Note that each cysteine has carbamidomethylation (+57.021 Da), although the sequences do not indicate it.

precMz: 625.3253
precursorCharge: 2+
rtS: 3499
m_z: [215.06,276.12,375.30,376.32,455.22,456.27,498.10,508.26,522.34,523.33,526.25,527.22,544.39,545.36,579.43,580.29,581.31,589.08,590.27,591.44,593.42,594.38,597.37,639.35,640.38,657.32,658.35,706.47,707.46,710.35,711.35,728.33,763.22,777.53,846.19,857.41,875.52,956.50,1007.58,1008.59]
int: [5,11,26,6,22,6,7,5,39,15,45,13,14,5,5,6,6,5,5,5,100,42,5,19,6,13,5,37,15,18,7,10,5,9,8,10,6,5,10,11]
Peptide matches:
1) EIDDAIAFVTR - 99%
Modifications: none; Molecular formula: C55H88N14O19; Precursor error: +0.8 ppm; Explained intensity: 86%; Cleavages seen: 7 of 10; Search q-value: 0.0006; Source protein: Nuclear segregation protein (TCDM_00418, V5BS50); Precursor neutral mass: 1248.636 Da; Order taken from the database: E1-I2, T10-R11
Peak assignments:
- a2, 215.06
- y2, 276.12
- y3, 375.30
- y3+i, 376.32
- b4-18, 455.22
- b4-18+i, 456.27
- y4, 522.34
- y4+i, 523.33
- b5-18, 526.25
- b5-18+i, 527.22
- b5, 544.39
- b5+i, 545.36
- y5, 593.42
- y5+i, 594.38
- b6-18, 639.35
- b6, 657.32
- b6+i, 658.35
- y6, 706.47
- y6+i, 707.46
- b7-18, 710.35
- b7-18+i, 711.35
- b7, 728.33
- y7, 777.53
- b8-18, 857.41
- b9-18, 956.50
- y9, 1007.58

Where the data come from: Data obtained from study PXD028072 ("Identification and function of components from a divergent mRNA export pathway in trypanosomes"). This sample is of Trypanosoma cruzi Dm28c origin. Sample details: strain: Dm28c; treatment: pull-down bait TcSub2. The peptides result from digestion with trypsin. Spectra were acquired on LTQ Orbitrap XL ETD. Fragment m/z values are accurate only to about 0.5.